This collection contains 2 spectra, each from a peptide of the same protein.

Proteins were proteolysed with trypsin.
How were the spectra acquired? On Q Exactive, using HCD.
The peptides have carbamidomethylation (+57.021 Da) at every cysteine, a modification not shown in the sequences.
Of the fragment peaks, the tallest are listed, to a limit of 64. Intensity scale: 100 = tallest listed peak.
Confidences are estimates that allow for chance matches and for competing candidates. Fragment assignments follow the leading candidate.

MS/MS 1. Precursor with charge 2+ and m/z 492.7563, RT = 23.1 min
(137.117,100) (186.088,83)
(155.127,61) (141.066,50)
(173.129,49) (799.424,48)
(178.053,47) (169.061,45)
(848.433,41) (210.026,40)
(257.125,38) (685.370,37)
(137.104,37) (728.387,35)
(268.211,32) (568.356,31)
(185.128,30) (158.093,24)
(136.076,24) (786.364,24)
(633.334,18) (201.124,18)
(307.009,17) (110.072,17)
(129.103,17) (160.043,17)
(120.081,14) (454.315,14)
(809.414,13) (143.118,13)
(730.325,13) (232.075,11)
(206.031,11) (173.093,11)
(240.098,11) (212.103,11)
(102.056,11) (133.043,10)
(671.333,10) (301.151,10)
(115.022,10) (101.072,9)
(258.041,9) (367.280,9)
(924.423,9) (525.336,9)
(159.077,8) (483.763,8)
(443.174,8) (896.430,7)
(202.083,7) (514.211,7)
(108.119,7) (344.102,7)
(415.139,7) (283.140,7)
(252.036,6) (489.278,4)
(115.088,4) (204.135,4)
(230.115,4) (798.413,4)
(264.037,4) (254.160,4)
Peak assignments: y1-H2O (137.117) | b2 (186.088) | y1 (155.127) | y7 (799.424) | b2-NH3 (169.061) | b3 (257.125) | y6 (728.387) | y2 (268.211) | y5 (568.356) | a2 (158.093) | y4 (454.315) | b3-NH3 (240.098) | immonium C(cam) (133.043) | internal-NSV (301.151) | y3 (367.280) | internal-NSV-H2O (283.140)
Proposed sequence: ANACNSVIK[Label:13C(6)15N(2)] [confident, 99%]

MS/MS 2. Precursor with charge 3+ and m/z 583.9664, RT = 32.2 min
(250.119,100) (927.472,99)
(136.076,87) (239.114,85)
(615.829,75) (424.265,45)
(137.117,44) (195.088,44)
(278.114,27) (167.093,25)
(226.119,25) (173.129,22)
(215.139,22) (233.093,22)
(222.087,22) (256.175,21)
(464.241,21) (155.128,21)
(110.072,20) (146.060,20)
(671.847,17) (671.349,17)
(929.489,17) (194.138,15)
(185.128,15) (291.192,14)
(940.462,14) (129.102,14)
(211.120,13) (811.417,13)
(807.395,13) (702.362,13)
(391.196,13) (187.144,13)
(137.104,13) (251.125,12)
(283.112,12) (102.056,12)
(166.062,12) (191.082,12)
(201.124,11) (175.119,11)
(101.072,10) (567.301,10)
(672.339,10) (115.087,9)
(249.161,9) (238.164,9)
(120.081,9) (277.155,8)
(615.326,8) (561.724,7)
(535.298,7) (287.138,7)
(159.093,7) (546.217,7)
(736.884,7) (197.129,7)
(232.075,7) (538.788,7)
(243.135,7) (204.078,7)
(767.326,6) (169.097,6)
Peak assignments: a2 (250.119) | immonium Y (136.076) | y11 2+ (615.829) | y4 (424.265) | y1-H2O (137.117) | b2 (278.114) | y2 (256.175) | y1 (155.128) | y12-NH3 2+ (671.847) | y12-H2O 2+ (671.349) | internal-PGK[Label:13C(6)15N(2)] (291.192) | y8 (940.462) | y7 (811.417) | b3 (391.196) | immonium E (102.056) | immonium Q (101.072) | y10 2+ (567.301) | y2-H2O (238.164) | y5-NH3 (535.298) | y13 2+ (736.884) | y9 2+ (538.788)
Proposed sequence: NYLEPGK[Label:13C(6)15N(2)]ECVQPATK[Label:13C(6)15N(2)] [confident, 99%]

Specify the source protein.
Sarcoplasmic/endoplasmic reticulum calcium ATPase 2 (ATP2A2, P16615, Homo sapiens).

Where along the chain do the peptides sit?
ANACNSVIK (468-476), NYLEPGKECVQPATK (989-1003).

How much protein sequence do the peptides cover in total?
24 of 1042 residues; coverage 2%.